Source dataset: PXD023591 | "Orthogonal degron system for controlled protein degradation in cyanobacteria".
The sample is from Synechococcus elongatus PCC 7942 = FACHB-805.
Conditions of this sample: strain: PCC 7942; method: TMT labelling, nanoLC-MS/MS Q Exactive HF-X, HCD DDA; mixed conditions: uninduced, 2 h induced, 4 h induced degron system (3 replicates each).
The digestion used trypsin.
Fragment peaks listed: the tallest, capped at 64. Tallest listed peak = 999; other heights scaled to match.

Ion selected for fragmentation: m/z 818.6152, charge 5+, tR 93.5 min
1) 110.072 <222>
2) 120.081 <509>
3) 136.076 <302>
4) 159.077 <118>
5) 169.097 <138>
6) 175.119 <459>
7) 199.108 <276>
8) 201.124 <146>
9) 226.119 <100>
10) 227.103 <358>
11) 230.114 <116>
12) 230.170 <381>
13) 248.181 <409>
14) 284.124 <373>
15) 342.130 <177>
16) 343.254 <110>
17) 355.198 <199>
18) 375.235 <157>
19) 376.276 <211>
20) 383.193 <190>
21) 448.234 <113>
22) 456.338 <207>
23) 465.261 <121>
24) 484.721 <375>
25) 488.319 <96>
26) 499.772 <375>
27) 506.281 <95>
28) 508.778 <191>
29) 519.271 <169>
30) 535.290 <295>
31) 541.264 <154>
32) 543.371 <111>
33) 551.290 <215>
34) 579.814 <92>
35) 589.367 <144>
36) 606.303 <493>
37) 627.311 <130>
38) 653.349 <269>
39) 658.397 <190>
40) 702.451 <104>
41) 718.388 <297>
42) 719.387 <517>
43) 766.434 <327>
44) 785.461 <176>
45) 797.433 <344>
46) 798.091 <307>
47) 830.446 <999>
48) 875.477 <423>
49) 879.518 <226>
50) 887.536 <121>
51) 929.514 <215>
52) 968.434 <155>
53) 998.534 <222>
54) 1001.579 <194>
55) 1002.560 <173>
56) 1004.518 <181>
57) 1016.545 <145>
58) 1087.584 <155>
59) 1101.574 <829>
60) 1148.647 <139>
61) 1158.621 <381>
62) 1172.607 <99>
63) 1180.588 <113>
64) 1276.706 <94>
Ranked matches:
* [TMT6plex]-LISDGDVSAAISC[Carbamidomethyl]GFAGTNTHALMGIGAAPEGVISAAAMR (prob. 90%)
PTMs: a TMT 6/10/11-plex tag on the N-terminus and carbamidomethylation on C13; Elemental formula: C171[13C]4H287N48[15N]O57S3; Calculated mass: 4088.0332 Da; Precursor error: +1.6 ppm; Share of listed intensity explained: 58%; Bond coverage: 18 of 39; From protein: D-fructose 1,6-bisphosphatase class 2/sedoheptulose 1,7-bisphosphatase (Synpcc7942_0505, Q31QY2); Neutral mass: 4088.040 Da
Fragment matches:
830.446  b6
1101.574  y11
719.387  y7
120.081  imm(F)
606.303  y6
175.119  y1
875.477  y9
230.170  whole tag
1158.621  b10
284.124  int. PEG
227.103  int. PE
199.108  int. PE-CO
998.534  b8-H2O
110.072  imm(H)
929.514  b7
551.290  y11^2+
456.338  b2
383.193  int. PEGV
658.397  b4
1004.518  y10
519.271  y5
1087.584  b9
201.124  int. IS
1016.545  b8
169.097  int. AP
159.077  int. SA
230.114  int. SAA
448.234  y4
543.371  b3
343.254  b1
1172.607  y12